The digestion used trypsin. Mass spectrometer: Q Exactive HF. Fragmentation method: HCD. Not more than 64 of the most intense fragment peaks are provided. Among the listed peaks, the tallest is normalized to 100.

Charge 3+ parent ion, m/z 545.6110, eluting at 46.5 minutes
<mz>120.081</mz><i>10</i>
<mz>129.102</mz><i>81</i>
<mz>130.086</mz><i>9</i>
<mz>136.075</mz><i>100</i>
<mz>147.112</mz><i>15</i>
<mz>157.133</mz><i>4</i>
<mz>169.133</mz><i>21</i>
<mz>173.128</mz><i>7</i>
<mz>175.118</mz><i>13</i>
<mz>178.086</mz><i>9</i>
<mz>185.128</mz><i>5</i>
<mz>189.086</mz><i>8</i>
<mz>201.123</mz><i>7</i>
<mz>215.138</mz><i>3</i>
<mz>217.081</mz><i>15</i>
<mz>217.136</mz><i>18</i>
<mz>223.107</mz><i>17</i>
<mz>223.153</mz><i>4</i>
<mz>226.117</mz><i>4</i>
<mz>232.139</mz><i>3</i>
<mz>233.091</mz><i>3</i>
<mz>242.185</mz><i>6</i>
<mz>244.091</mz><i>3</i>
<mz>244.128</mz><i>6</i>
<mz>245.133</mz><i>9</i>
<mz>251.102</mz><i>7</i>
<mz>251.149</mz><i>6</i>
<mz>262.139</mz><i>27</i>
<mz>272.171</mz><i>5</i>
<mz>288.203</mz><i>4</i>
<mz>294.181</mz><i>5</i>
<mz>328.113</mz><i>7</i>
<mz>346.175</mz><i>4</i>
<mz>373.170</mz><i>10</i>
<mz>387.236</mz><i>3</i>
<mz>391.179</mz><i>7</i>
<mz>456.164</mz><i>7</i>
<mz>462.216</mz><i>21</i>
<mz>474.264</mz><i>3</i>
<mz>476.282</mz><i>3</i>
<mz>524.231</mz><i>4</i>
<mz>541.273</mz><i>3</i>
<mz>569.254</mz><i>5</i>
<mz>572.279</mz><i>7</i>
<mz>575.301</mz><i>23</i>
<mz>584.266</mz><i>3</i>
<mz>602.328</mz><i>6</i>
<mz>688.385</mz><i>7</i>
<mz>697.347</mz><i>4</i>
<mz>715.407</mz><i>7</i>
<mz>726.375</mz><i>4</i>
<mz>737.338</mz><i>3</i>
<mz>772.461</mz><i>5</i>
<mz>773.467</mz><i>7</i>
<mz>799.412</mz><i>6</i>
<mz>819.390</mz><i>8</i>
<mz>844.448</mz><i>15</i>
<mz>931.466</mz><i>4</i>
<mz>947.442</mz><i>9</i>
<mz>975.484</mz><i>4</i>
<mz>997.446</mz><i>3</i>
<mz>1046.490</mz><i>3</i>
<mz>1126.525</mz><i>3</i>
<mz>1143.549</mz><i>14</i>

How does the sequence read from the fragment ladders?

Given a precursor m/z of 545.6110 and a charge of 3+, the neutral mass equals 1633.811 Da.

We read the y series from the C-terminus, starting from water plus a proton (19.018):
y1 147.112: +128.094 = K
y2 262.139: +115.027 = D
y3 391.179: +129.040 = E
y4 462.216: +71.037 = A
y5 575.301: +113.085 = L/I
y6 688.385: +113.084 = L/I
y8 931.466: +243.081 = possibly D + Q, or E + N, or G + W (order not shown)
y9 1046.490: +115.024 = a mass that would fit D
y10 1143.549: +97.059 = P
From: last y ion; to: whole peptide (MH+); difference: 491.27 = an unread stretch

Take a proton (1.007) as the start and read the b series from the N-terminus:
b2 251.102: +250.095 = possibly S + Y (order not shown)
b ion 819.390: +568.288 = an unread stretch
b ion 947.442: +128.052 = Q

Given the precursor mass, the b ion at 251.102 and the y ion at 1143.549 break bonds that are 241.17 apart: possibly K + L/I (order not shown)
Given the precursor mass, the b ion at 819.390 and the y ion at 931.466 break bonds that are 115.03 apart: D

These steps get as far as (250.095 Da)(241.17 Da)P(115.024 Da)DQLLAEDK, leaving the gaps open. Read L as L or I.

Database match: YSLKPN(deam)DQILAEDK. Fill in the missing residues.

250.095 = YS (calculated 250.095)
241.17 = LK (calculated 241.179)
115.024 = N(deam) (calculated 115.027)
Peptide mass: 1633.820 Da (calculated).

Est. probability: 98%
Peak annotations: 129.102 (y1-18), 130.086 (y1-17), 136.075 (imm. Y), 147.112 (y1), 157.133 (int LA-28), 173.128 (int SL-28), 185.128 (int LA), 201.123 (int SL), 223.107 (a2), 233.091 (b2-18), 242.185 (int LK), 244.091 (int DQ), 244.128 (y2-18), 251.102 (b2), 262.139 (y2), 328.113 (int PN(deam)D), 346.175 (b3-18), 373.170 (y3-18), 391.179 (y3), 462.216 (y4), 474.264 (b4-18), 569.254 (int PN(deam)DQI), 572.279 (y10^2), 575.301 (y5), 688.385 (y6), 799.412 (y7-17), 819.390 (b7), 931.466 (y8), 947.442 (b8), 1046.490 (y9), 1126.525 (y10-17), 1143.549 (y10)